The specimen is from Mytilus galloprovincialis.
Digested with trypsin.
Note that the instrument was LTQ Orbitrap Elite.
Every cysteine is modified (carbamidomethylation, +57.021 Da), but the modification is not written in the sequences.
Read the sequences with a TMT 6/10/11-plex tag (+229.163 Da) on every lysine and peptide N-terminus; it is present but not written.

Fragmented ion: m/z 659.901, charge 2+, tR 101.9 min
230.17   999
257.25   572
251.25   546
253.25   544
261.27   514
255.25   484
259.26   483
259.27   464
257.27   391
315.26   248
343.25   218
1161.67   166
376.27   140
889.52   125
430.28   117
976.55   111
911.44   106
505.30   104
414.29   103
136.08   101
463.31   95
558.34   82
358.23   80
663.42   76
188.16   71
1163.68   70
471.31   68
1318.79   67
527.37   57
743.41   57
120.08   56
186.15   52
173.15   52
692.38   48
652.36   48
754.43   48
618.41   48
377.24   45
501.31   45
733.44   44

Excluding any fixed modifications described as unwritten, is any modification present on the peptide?
The answer is no.

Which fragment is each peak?
ion	m/z
y1	376.27
y2	463.31
y4	663.42
y6	889.52
y7	976.55
b1	343.25
b2	430.28
b5	743.41
a1	315.26
precursor	1318.79
cleaved tag	230.17

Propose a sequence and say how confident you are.
  ISPESLSK	99%

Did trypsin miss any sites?
None.

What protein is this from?
Prefoldin alpha subunit (MGAL_10B011075, A0A8B6E471), residues 54 to 61.

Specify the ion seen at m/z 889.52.
The ion observed at m/z 889.52 is y6. It represents the last 6 residues (PESLSK), charge 1+.